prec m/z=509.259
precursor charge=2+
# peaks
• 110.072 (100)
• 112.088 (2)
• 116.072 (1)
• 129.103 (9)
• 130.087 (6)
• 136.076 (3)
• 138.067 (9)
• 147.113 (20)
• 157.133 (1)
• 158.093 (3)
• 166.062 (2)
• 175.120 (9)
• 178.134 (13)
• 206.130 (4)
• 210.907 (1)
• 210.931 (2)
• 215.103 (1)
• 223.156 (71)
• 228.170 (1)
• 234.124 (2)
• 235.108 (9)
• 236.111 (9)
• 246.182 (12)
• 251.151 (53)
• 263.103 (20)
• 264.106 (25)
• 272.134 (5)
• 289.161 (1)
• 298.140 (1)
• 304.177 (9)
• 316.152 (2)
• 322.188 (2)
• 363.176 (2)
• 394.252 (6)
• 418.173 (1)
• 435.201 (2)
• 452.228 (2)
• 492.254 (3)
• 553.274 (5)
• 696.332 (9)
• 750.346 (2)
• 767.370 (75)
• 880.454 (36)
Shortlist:
1. HLAE(+14.02)TYNR [0.90]
Calculated monoisotopic mass: 1016.5039 Da | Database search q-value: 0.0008 | Protein: Transketolase (tkt, P45694) | Observed mass: 1016.503 Da
Peaks accounted for: imm H = 110.072, imm R-NH3 = 112.088, imm Y = 136.076, y1-NH3 = 158.093, y1 = 175.120, int(AE(+14.02)) = 215.103, a2 = 223.156, b2 = 251.151, y2-NH3 = 272.134, y2 = 289.161, int(AE(+14.02)T-H2O) = 298.140, b3-H2O = 304.177, int(AE(+14.02)T) = 316.152, b3 = 322.188, y3-NH3 = 435.201, y3 = 452.228, y4 = 553.274, y5 = 696.332, y6-NH3 = 750.346, y6 = 767.370, y7 = 880.454

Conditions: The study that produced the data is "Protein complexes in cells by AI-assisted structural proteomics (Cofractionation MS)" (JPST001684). The material is from Bacillus subtilis subsp. subtilis str. 168. Conditions of this sample: strain: 168. The proteins had been digested by trypsin. Spectra from Q Exactive.